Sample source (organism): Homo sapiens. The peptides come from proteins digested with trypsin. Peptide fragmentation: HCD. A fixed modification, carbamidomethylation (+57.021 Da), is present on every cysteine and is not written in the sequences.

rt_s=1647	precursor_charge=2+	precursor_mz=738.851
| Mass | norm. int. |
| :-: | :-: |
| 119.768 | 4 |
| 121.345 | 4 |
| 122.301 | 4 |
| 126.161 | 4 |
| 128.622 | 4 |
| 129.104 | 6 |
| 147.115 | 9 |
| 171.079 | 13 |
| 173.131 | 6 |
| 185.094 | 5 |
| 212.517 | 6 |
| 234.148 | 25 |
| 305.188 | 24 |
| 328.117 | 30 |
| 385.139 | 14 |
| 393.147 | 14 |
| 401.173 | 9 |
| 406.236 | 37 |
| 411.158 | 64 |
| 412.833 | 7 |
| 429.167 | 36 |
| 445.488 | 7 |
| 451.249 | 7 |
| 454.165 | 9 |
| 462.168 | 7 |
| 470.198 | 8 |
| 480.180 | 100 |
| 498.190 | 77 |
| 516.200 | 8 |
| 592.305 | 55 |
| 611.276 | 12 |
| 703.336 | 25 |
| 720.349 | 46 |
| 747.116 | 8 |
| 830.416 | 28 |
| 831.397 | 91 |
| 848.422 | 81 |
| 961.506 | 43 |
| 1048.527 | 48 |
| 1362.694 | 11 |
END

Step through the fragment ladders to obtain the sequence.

Since the precursor at m/z 738.851 has charge 2+, its neutral mass is 1475.687 Da.

Take water plus a proton (19.018) as the start and read the y series from the C-terminus:
y1 147.115: +128.097 = K
y2 234.148: +87.033 = S
y3 305.188: +71.040 = A
y4 406.236: +101.048 = T
y? 592.305: +186.069 = a gap, perhaps W, or A + D, or E + G
y? 848.422: +256.117 = a mass that would fit Q + Q
y? 961.506: +113.084 = L/I
From the final y ion to the full peptide (MH+): 515.19 = unidentified residues

b ions, from the N-terminus, starting at a proton (1.007):
b? 328.117: +327.110 = unidentified residues
b? 429.167: +101.050 = T
b? 516.200: +87.033 = S

These singly charged ions give only part of the sequence: {327.110}TSL{256.117}{186.069}TASK. Any L could be I.

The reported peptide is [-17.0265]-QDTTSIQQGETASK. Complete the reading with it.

[-17.0265]-QDT weighs 327.107, for the gap of 327.110.
QQ weighs 256.117, for the gap of 256.117.
GE weighs 186.064, for the gap of 186.069.
Peptide mass: 1475.674 Da (calculated).

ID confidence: very strong, 99%
Peak labels: y1-H2O at 129.104; y1 at 147.115; y2 at 234.148; y3 at 305.188; b3 at 328.117; a4 at 401.173; y4 at 406.236; b4-H2O at 411.158; b4 at 429.167; b5-H2O at 498.190; b5 at 516.200; y6 at 592.305; b6-H2O at 611.276; y7-NH3 at 703.336; y8-H2O at 830.416; y8-NH3 at 831.397; y8 at 848.422; y9 at 961.506